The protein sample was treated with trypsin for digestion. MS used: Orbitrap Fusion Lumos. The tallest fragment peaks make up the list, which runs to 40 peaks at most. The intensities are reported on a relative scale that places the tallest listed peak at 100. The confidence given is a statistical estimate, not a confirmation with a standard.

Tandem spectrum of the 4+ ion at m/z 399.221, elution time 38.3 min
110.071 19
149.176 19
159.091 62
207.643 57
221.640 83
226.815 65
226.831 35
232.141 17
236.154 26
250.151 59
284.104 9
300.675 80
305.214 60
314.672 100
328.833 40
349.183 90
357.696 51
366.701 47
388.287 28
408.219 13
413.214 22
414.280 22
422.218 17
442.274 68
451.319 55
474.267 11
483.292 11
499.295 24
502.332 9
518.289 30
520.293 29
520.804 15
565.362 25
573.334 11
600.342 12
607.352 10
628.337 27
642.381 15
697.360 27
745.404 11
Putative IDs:
1. [TMTpro]-HGESQWNK[TMTpro], probability 99%
Modifications: a TMTpro tag on the N-terminus and a TMTpro tag on K8; Elemental formula: C58[13C]14H110N16[15N]4O20; Calculated mass: 1592.8556 Da; Bonds covered: 6 of 7; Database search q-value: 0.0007; Neutral mass: 1592.855 Da
Assigned peaks: y1 = 451.319, y2 = 565.362, b1 = 442.274, b1++ = 221.640, b2 = 499.295, b2++ = 250.151, b3 = 628.337, b3++ = 314.672, b5++ = 422.218, b4-H2O = 697.360, b4-H2O++ = 349.183, b5-H2O++ = 413.214, a1 = 414.280, a3 = 600.342, immonium H = 110.071, immonium W = 159.091, tag ion = 305.214